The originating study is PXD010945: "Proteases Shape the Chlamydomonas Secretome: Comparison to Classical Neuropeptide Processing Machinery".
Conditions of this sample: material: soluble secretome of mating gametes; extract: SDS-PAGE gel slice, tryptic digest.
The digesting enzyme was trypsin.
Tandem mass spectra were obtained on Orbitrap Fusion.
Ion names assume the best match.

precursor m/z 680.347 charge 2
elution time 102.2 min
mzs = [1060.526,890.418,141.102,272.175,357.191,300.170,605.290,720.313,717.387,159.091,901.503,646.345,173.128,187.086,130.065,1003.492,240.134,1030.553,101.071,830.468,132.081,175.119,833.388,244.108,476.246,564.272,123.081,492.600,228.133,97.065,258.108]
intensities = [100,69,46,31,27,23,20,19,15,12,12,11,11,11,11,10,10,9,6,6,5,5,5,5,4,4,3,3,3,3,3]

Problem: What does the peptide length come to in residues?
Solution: It has 12 residues.

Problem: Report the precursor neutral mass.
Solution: Applying (m/z − 1.00728) × 2 yields 1358.679 Da.

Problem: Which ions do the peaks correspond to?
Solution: 175.119: y1, 476.246: y4, 605.290: y5, 720.313: y6, 833.388: y7, 890.418: y8, 1003.492: y9, 1060.526: y10, 300.170: b2, 357.191: b3, 272.175: a2, 228.133: internal GIG, 244.108: internal WG, 159.091: immonium W

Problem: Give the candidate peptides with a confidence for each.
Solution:
1. LWGIGLDEETAR, secure

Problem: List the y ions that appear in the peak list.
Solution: y1, y4, y5, y6, y7, y8, y9 and y10.

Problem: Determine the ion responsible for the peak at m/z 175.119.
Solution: The signal at m/z 175.119 corresponds to y1, namely the last residue (R), charge 1+.

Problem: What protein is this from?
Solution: NADAR domain-containing protein (CHLRE_06g286850v5, A0A2K3DQ59), residues 137 to 148.

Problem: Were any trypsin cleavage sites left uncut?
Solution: Zero missed sites.